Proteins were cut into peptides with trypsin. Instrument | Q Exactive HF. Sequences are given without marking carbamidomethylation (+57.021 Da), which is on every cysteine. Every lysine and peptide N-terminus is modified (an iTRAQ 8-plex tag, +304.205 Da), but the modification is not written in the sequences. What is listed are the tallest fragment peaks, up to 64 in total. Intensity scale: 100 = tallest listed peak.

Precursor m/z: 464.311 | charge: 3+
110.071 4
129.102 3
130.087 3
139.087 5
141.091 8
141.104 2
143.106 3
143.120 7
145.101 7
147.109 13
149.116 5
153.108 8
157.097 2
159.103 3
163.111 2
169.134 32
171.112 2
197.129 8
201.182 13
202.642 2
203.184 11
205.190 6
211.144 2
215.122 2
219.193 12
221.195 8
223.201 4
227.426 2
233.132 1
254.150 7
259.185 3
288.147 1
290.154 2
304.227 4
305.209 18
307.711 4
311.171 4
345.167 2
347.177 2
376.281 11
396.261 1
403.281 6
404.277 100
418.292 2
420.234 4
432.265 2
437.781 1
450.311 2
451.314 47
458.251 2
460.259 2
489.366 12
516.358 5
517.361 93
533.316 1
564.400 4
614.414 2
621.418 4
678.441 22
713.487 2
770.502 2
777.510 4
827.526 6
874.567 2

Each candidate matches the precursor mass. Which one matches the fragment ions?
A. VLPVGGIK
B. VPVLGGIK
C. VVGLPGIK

VLPVGGIK (A).

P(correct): 99%
Fragment ions:
mz,ion
129.102,VG-CO internal
157.097,VG internal
169.134,PV-CO internal
171.112,GI internal
197.129,PV internal
211.144,LP internal
254.150,PVG internal
305.209,whole tag
311.171,PVGG internal
376.281,a1
404.277,b1
437.781,y6 2+
451.314,y1
489.366,a2
517.361,b2
564.400,y2
614.414,b3
621.418,y3
678.441,y4
713.487,b4
770.502,b5
777.510,y5
827.526,b6
874.567,y6